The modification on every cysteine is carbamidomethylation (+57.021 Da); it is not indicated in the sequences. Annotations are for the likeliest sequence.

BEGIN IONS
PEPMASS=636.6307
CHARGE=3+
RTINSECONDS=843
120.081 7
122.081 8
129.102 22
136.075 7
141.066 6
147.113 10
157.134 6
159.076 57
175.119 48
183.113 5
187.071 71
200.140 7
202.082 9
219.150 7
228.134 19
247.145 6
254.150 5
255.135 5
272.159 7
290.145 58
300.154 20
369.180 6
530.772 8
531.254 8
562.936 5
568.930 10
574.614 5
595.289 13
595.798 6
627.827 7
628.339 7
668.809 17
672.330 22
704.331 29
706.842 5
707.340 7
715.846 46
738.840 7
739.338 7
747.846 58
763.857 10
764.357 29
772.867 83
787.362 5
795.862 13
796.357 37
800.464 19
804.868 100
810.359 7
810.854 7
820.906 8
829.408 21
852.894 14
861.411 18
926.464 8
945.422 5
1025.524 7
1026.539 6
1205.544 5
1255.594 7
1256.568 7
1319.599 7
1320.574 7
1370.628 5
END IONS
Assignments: 175.12 [y1] | 290.15 [y2] | 530.77 [y8^2] | 595.29 [y9^2] | 668.81 [y10^2] | 704.33 [y11^2] | 747.85 [y12^2] | 804.87 [y13^2] | 861.41 [y14^2] | 187.07 [b2] | 300.15 [b3] | 1319.60 [y10-NH3] | 672.33 [y11-CH4SO^2] | 715.85 [y12-CH4SO^2] | 738.84 [y12-H2O^2] | 739.34 [y12-NH3^2] | 772.87 [y13-CH4SO^2] | 795.86 [y13-H2O^2] | 796.36 [y13-NH3^2] | 829.41 [y14-CH4SO^2] | 852.89 [y14-NH3^2] | 159.08 [a2] | 272.16 [a3] | 200.14 [int(LN-CO)] | 202.08 [int(NS)] | 228.13 [int(LN)]
First choice: DALNSAM(+15.99)EEEIKRDDR (99%)
Monoisotopic mass: 1906.8691 Da
Matched intensity: 73%
Backbone bonds with an ion: 9 of 15
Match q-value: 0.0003
Residues whose order the peaks leave open: D1-A2, E9-D14

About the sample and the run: For digestion, trypsin was used. MS/MS fragmentation: HCD.